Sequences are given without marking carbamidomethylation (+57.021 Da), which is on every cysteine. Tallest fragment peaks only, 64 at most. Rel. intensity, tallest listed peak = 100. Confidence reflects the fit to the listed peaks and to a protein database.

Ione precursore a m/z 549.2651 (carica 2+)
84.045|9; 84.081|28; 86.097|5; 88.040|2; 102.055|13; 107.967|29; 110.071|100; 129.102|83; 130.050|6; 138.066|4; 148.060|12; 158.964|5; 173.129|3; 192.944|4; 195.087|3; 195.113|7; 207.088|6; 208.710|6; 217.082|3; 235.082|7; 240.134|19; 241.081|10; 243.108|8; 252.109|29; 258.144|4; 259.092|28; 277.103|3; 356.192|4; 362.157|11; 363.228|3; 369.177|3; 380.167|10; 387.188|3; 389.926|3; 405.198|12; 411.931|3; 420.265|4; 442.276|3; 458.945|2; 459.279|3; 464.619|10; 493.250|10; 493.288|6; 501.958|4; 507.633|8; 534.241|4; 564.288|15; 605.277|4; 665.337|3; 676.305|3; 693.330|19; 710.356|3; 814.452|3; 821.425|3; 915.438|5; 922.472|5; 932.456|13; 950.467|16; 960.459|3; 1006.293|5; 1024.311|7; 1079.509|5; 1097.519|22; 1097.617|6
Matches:
* HNQLAEKEE - 0.99
Elemental formula: C45H72N14O18 | Calculated mass: 1096.5149 Da | Backbone bonds with an ion: 8 of 8 | From protein: Heat shock 70 kDa protein 6 (HSPA6, P17066) | Residues: 585-593 | Protein's organism: Homo sapiens | Observed mass: 1096.516 Da
Peak annotations:
  84.05 imm(E-H2O)
  84.08 imm(K-NH3)
  86.10 imm(L/I)
  102.06 imm(E)
  110.07 imm(H)
  130.05 y1-H2O
  148.06 y1
  235.08 b2-NH3
  240.13 int EK-H2O
  243.11 int NQ
  252.11 b2
  258.14 int EK
  259.09 y2-H2O
  277.10 y2
  356.19 int NQL
  362.16 b3-H2O
  380.17 b3
  387.19 y3-H2O
  405.20 y3
  493.25 b4
  534.24 y4
  564.29 b5
  605.28 y5
  665.34 a6
  676.31 b6-NH3
  693.33 b6
  821.43 b7
  922.47 a8
  932.46 b8-H2O
  950.47 b8
  960.46 y8
  1097.52 parent

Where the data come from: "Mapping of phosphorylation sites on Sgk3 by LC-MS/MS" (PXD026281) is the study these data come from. The sample was taken from Homo sapiens. Conditions of this sample: strain: HEK 293T cells (expression host); material: purified recombinant Sgk3 protein; extract: GluC digest. Protein digestion was performed with Glu-C. The spectra were recorded on Q Exactive. The software merged each recognised isotope cluster into one peak at charge 1.